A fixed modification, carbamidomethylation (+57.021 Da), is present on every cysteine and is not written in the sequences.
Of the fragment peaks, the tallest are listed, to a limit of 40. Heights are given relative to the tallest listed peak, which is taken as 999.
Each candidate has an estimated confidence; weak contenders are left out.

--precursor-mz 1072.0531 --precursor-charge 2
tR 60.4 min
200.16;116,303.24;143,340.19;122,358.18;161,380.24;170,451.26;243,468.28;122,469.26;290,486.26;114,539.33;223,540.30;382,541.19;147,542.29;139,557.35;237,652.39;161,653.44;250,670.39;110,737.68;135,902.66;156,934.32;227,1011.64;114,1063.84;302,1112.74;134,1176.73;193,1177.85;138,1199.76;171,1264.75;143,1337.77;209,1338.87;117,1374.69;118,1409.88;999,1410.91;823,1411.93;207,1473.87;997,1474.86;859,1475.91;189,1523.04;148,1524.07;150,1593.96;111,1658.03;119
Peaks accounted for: y2 +KR = 303.24, y9 = 1176.73, y12 +PIS = 1473.87, y12++ = 737.68, y14 +AL = 1658.03, b2 +QA = 200.16, b5 +NTA = 486.26, b6 +A = 557.35, b7 +L = 670.39, b5-H2O = 468.28, b5-NH3 = 469.26, b6-H2O = 539.33, b6-NH3 = 540.30, b7-H2O = 652.39, b7-NH3 = 653.44, b6-NH3 isotope = 541.19, y12 isotope = 1474.86
Ranking:
1) QANTAALPISPIICENM[Oxidation]KR [0.90]
Modifications: oxidation on M17
Theoretical neutral mass: 2142.0925 Da
Error: -0.4 ppm
Share of listed intensity explained: 46%
Backbone bonds with an ion: 6 of 18
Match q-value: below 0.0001
Protein match: non-specific serine/threonine protein kinase (CDPK6, S8EQY1)
Location: 1297-1315
Taxon: Toxoplasma gondii
Order not shown by the fragments: Q1-A2, N3-A5, P8-S10, P11-M17, K18-R19

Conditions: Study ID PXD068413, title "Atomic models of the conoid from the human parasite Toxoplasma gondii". Species: Toxoplasma gondii. Digestion: trypsin. The peptides were measured on Orbitrap Eclipse. The fragment scans are low resolution (about ±0.5 m/z).